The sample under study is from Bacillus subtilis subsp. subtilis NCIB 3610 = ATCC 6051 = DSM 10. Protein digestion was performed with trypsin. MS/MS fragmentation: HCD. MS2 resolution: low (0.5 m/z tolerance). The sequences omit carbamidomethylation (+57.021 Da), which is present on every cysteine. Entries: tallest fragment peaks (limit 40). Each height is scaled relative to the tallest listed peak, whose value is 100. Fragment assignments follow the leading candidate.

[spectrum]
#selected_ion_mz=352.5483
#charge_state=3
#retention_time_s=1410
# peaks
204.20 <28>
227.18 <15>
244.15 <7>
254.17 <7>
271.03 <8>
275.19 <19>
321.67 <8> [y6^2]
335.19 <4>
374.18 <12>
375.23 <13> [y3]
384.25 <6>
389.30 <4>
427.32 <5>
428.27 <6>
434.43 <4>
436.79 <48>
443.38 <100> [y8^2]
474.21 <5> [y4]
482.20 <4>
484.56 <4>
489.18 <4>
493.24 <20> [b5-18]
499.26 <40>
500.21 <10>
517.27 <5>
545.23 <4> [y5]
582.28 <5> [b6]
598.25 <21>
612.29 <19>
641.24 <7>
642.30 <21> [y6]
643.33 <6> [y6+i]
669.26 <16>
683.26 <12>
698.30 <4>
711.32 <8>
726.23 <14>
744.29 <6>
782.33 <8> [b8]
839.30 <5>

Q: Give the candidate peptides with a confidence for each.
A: GLSRPAVTVR
Posterior probability: 99%

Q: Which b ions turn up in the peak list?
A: b6 and b8.